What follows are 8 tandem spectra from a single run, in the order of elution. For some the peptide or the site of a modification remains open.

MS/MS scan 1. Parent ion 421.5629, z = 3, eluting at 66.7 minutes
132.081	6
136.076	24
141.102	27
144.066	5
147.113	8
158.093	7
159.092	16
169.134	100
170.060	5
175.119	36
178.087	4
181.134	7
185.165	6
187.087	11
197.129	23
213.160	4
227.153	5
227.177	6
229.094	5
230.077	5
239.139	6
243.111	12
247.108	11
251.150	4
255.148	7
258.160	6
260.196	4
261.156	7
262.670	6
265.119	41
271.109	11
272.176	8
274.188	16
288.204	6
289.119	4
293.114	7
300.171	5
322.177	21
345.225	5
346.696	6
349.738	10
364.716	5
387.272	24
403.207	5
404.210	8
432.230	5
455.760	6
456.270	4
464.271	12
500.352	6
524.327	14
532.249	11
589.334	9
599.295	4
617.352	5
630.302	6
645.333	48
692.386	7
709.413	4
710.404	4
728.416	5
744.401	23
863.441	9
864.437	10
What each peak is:
- y1 +R, 175.12
- y2 +V, 274.19
- y3 +I, 387.27
- y4 +H, 524.33
- y4^2, 262.67
- y7^2 +N[Ammonia-loss]GE, 404.21
- y8 +G, 864.44
- b2 +LW, 300.17
- y1-NH3, 158.09
- y6-H2O, 692.39
- y6-H2O^2, 346.70
- a2, 272.18
- imm W, 159.09
Candidates:
* LWVGN[Ammonia-loss]GEHIVR - 40%
* none of these - 60%
Observed mass: 1261.667 Da

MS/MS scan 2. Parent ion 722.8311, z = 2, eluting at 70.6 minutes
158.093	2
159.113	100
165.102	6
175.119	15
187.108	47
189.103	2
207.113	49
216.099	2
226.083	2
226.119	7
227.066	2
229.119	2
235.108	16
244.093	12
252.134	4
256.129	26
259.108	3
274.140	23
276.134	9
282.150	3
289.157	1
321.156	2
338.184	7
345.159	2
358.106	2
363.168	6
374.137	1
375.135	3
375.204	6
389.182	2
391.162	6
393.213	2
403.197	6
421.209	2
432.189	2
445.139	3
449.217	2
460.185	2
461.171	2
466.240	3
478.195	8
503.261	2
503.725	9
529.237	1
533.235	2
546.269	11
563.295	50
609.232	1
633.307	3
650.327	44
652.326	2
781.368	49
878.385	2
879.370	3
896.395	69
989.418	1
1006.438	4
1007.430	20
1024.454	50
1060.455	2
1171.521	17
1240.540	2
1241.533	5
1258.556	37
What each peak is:
- y1 +R, 175.12
- y2 +Y, 338.18
- y3 +Q, 466.24
- y4 +P, 563.30
- y5 +S, 650.33
- y6 +M, 781.37
- y7 +D, 896.40
- y8 +Q, 1024.45
- y9 +F, 1171.52
- y10 +S, 1258.56
- b2 +SV, 187.11
- b3 +S, 274.14
- b4 +F, 421.21
- y1-NH3, 158.09
- y2-NH3, 321.16
- y3-NH3, 449.22
- y4-NH3, 546.27
- y7-H2O, 878.39
- y7-NH3, 879.37
- y8-H2O, 1006.44
- y8-NH3, 1007.43
- y8-H2O^2, 503.73
- y10-H2O, 1240.54
- y10-NH3, 1241.53
- b3-H2O, 256.13
- b4-H2O, 403.20
- a2, 159.11
- a4, 393.21
- int SF-CO, 207.11
- int QD-CO, 216.10
- int PQ, 226.12
- int SF, 235.11
- int QD, 244.09
- int FQ, 276.13
- int SFQ-H2O, 345.16
- int SFQ, 363.17
- int QDM, 375.14
- int PQY, 389.18
- int FQD, 391.16
- int SFQD, 478.20
Candidates:
* SVSFQDMSPQYR - 99%
Intensity explained: 92%
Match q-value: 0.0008
Observed mass: 1443.648 Da

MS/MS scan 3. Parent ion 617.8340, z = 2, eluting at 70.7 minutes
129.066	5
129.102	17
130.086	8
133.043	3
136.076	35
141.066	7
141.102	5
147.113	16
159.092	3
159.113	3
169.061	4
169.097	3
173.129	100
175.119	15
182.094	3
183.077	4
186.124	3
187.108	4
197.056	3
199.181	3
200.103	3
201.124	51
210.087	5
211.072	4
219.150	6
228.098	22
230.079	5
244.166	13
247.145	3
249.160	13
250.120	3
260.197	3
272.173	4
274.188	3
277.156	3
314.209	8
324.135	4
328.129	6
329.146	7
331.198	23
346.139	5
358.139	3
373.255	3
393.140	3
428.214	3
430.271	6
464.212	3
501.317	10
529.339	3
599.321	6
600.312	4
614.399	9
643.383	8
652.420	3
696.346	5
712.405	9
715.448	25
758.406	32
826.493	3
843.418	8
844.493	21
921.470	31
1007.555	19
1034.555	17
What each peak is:
- y1 +K, 147.11
- y2 +P, 244.17
- y3 +S, 331.20
- y4 +V, 430.27
- y5 +V, 529.34
- y6 +N, 643.38
- y7 +N[Deamidated], 758.41
- y8 +Y, 921.47
- y9 +L, 1034.56
- b2 +SI, 201.12
- b3 +L, 314.21
- y1-H2O, 129.10
- y1-NH3, 130.09
- a2, 173.13
- int VS-CO, 159.11
- int VS-H2O, 169.10
- int VS, 187.11
- int N[Deamidated]N, 230.08
- int LY-CO, 249.16
- int LY, 277.16
- int N[Deamidated]NV, 329.15
- int YN[Deamidated]N, 393.14
- int N[Deamidated]NVV, 428.21
- imm Y, 136.08
Candidates:
* SILYN[Deamidated]NVVSPK - 85%
* none of these - 15%
Intensity explained: 62%
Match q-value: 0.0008
Taxon: Bombyx mori
Observed mass: 1233.653 Da

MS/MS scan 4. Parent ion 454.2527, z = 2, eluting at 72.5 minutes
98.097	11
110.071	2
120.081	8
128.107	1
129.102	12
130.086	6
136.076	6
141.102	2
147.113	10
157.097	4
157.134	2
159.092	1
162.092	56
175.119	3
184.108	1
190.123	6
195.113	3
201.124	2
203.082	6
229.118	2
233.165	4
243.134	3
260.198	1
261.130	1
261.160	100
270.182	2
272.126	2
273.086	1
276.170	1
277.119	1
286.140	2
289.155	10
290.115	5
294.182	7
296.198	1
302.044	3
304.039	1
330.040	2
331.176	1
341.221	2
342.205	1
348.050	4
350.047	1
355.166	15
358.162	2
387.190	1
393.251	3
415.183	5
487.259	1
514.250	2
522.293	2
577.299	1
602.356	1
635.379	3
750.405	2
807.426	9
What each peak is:
- y1 +K, 147.11
- y2 +F, 294.18
- y3 +V, 393.25
- y4 +E, 522.29
- y5 +L, 635.38
- y6 +D, 750.41
- y7 +G, 807.43
- b2 +VG, 157.10
- b3 +D, 272.13
- b5 +LE, 514.25
- y1-NH3, 130.09
- y2-H2O, 276.17
- a2, 129.10
- int GDL, 286.14
- int LEV, 342.21
- int DLE, 358.16
- int GDLE, 415.18
- imm F, 120.08
Candidates:
* VGDLEVFK via the M+1 peak - 99%
Intensity explained: 24%
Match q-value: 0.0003
Taxon: Bombyx mori
Observed mass: 906.491 Da (M+1 peak)

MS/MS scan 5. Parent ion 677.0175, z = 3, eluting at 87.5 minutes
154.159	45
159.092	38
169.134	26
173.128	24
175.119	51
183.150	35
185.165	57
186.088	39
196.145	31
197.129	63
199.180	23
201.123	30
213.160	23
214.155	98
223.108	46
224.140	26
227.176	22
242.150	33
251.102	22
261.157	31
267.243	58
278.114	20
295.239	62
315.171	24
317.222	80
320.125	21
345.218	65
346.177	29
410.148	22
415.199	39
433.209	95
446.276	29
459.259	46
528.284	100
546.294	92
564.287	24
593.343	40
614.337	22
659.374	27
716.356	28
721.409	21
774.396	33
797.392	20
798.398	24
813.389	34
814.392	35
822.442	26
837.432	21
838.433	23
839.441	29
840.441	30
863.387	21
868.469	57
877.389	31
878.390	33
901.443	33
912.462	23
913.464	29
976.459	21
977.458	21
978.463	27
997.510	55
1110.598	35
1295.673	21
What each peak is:
- y2 +NK, 261.16
- y3 +K[Carbamidomethyl], 446.28
- y4 +F, 593.34
- y5 +Q, 721.41
- y6 +F, 868.47
- y7 +E, 997.51
- y8 +L, 1110.60
- y10 +GQ, 1295.67
- b2 +QI, 242.15
- b2-H2O, 224.14
- b6-H2O, 716.36
- b8-H2O, 901.44
- a2, 214.16
Candidates:
* QIISYEGQLEFQFK[Carbamidomethyl]NK - 75%
* none of these - 25%
Observed mass: 2028.031 Da

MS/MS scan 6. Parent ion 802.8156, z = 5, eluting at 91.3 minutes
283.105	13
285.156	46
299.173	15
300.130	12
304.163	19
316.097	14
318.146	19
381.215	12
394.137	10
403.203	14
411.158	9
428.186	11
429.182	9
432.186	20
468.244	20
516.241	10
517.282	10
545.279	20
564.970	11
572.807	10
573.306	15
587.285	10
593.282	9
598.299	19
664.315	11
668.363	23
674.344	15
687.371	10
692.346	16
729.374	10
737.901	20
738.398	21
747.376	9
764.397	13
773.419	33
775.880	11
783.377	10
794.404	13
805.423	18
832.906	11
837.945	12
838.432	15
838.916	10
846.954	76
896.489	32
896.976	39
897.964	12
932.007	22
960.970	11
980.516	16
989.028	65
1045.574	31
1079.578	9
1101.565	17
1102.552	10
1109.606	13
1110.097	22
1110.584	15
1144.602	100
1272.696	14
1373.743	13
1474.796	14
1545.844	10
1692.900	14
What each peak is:
- y3 +FSK, 381.22
- y4 +S, 468.24
- y6 +SL, 668.36
- y7 +H, 805.42
- y10 +PEI, 1144.60
- y10^2, 572.81
- y11 +K, 1272.70
- y12 +T, 1373.74
- y12^2, 687.37
- y13 +T, 1474.80
- y13^2, 737.90
- y14 +A, 1545.84
- y14^2, 773.42
- y15 +F, 1692.90
- y15^2, 846.95
- y15^3, 564.97
- y16^2 +V, 896.49
- y17^2 +A, 932.01
- y18^2 +N, 989.03
- y19^2 +I, 1045.57
- y20^2 +Q, 1109.61
- b3 +VQG, 285.16
- b5 +M[Oxidation]L, 545.28
- b6 +F, 692.35
- b14^2, 747.38
- b15^2 +G, 775.88
- b16^2 +N, 832.91
- b18^2 +QQ, 960.97
- y15-H2O^2, 837.95
- y15-NH3^2, 838.43
- y18-NH3^2, 980.52
- a5, 517.28
- int INA, 299.17
- int QGN, 300.13
- y13^2+i, 738.40
Candidates:
* VQGM[Oxidation]LFAGTK[Carbamidomethyl]SATQGNQQINAVFATTKPEIHSLSFSK - 65%
* none of these - 35%
Observed mass: 4009.042 Da

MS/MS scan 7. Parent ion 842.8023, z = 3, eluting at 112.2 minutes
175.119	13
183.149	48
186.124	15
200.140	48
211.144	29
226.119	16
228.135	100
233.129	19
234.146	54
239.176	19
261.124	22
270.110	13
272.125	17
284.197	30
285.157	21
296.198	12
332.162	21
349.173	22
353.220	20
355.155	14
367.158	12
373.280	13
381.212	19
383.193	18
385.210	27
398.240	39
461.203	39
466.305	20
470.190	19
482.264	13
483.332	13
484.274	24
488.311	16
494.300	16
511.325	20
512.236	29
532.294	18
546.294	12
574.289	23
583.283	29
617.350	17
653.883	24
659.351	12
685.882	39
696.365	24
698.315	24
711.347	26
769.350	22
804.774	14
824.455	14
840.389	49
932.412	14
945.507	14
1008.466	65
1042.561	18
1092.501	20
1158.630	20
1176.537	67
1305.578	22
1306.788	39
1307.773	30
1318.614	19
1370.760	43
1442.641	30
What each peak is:
- y1 +R, 175.12
- y4 +PLM[Oxidation], 532.29
- y12, 1370.76
- y12^2, 685.88
- y22^3, 804.77
- b2 +LP, 211.14
- y10-H2O, 1158.63
- y12-CH4SO^2, 653.88
- a2, 183.15
Candidates:
* LPPGDLVYTAKPPSMLSLIPLM[Oxidation]R via the M+1 peak - 35%
* none of these - 65%
Observed mass: 2525.385 Da (M+1 peak)

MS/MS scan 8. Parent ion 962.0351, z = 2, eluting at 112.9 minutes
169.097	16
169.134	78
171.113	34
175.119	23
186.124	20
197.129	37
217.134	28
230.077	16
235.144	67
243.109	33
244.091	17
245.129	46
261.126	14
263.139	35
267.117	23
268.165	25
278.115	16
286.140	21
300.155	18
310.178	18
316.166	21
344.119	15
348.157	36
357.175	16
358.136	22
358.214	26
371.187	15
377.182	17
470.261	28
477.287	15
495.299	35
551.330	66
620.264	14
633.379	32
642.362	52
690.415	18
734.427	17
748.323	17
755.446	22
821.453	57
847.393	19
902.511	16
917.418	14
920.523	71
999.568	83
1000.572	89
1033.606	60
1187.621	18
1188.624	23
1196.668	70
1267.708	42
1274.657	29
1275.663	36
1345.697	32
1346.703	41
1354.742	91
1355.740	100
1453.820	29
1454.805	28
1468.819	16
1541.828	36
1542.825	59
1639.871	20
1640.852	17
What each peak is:
- y1 +R, 175.12
- y5, 633.38
- y6 +T, 734.43
- y7 +S, 821.45
- y8 +V, 920.52
- y9 +I, 1033.61
- y10 +Y, 1196.67
- y11 +A, 1267.71
- y12 +S, 1354.74
- y13 +V, 1453.82
- y15 +GE, 1639.87
- b2 +VA, 171.11
- b5 +LGE, 470.26
- y8-H2O, 902.51
- int GEV, 286.14
- int LGE, 300.16
- y12+i, 1355.74
Candidates:
* VALGEVSAYIVSTPTIFR - 75%
* none of these - 25%
Observed mass: 1922.056 Da

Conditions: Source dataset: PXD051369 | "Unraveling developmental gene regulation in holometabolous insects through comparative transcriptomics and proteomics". The sample was sourced from Bombyx mori. Recorded for this sample: material: whole animal; time: egg, freshly laid (white); stage: egg. Proteolytic enzyme: trypsin. The instrument was Orbitrap Exploris 480, and the fragmentation method was HCD.